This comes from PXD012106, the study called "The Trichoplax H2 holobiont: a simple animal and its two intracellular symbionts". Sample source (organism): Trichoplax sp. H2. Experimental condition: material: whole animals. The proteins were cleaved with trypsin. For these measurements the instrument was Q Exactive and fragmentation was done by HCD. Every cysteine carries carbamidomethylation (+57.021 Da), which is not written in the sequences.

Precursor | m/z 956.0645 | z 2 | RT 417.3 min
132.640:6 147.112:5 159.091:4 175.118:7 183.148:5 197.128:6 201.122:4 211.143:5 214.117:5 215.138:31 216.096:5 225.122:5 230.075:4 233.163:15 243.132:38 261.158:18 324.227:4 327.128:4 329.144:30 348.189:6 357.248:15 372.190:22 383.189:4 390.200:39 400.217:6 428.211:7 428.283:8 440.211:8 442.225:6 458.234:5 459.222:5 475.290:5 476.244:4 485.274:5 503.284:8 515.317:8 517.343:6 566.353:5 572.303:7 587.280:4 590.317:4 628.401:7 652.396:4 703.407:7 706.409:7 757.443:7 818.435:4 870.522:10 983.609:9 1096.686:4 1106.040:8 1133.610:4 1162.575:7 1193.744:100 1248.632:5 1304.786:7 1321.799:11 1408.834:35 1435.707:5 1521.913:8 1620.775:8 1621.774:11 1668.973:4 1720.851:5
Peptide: EIFLSQPILLELSAPLK [very high, 99%]
Modifications: none; Theoretical neutral mass: 1910.1129 Da; Bonds covered: 14 of 16; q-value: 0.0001; Protein match: Serine/threonine-protein phosphatase (TRIADDRAFT_27087, B3RZ51); Residues: 42-58; Measured neutral mass: 1910.114 Da; Order taken from the database: E1-I2, P15-L16
Annotated peaks: y1 = 147.112, int PI-CO = 183.148, int LS = 201.122, int PI = 211.143, a2 = 215.138, int SQ = 216.096, b2-H2O = 225.122, int IF-CO = 233.163, b2 = 243.132, int IF = 261.158, int PIL = 324.227, int FLS = 348.189, y3 = 357.248, b3-H2O = 372.190, b3 = 390.200, y4 = 428.283, a4 = 475.290, int FLSQ = 476.244, b4-H2O = 485.274, b4 = 503.284, y5 = 515.317, int PILLE = 566.353, b5-H2O = 572.303, b5 = 590.317, y6 = 628.401, y12-H2O(2+) = 652.396, y7 = 757.443, y8 = 870.522, y9 = 983.609, y10 = 1096.686, y11 = 1193.744, y12-NH3 = 1304.786, y12 = 1321.799, y13 = 1408.834, y14 = 1521.913, y15 = 1668.973
Probable co-eluting peptide: VNDVILGGTFQVGEWDTTLDADITKR, charge 3, m/z 955.15; its peaks: y1 = 175.118, b2 = 214.117, b3 = 329.144, b4 = 428.211, y4 = 517.343, y6 = 703.407, y7 = 818.435, y10 = 1133.610, y11 = 1248.632, y14 = 1620.775